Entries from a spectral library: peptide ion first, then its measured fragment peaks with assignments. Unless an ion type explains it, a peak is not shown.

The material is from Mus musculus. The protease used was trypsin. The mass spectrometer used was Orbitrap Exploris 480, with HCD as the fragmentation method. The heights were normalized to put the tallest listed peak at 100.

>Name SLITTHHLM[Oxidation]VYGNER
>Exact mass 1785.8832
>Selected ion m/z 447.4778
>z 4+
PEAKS
173.128 : 100 a2
175.119 : 31 y1
201.123 : 32 b2
304.162 : 9 y2
350.853 : 7 b9³⁺
395.714 : 7 b7²⁺
418.203 : 7 y3
452.255 : 11 b8²⁺
458.211 : 9 y11³⁺
475.226 : 73 y4
525.774 : 32 b9²⁺
604.302 : 7 y10-CH4SO²⁺
621.258 : 10 y5-NH3
636.307 : 14 y10²⁺
638.291 : 30 y5
737.349 : 35 y6
850.431 : 11 y14²⁺
Conf.: 0.99

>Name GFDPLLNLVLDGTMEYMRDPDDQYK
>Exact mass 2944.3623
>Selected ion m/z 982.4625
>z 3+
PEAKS
205.097 : 27 b2
211.145 : 58 internal-PL
228.135 : 39 internal-LN
263.104 : 16 internal-FD
310.177 : 22 y2
320.125 : 31 b3
324.229 : 17 internal-PLL
326.172 : 17 internal-DPL
327.202 : 14 internal-NLV
341.218 : 17 internal-LLN
417.179 : 24 b4
553.267 : 30 y4
643.346 : 36 b6
740.366 : 22 b7-NH3
765.332 : 100 y6
874.871 : 55 y14²⁺
876.091 : 20 y22³⁺
932.392 : 37 y15²⁺
988.924 : 46 y16²⁺
989.427 : 74 y16²⁺ 13C
1038.459 : 60 y17²⁺
1094.998 : 27 y18²⁺
1152.023 : 56 y19²⁺
1152.515 : 95 y19²⁺ 13C
1208.577 : 31 y20²⁺
1312.563 : 15 y10-H2O
1459.628 : 18 y11
1748.744 : 23 y14
1749.738 : 27 y14 13C
1863.775 : 24 y15
1976.825 : 42 y16
Conf.: 0.99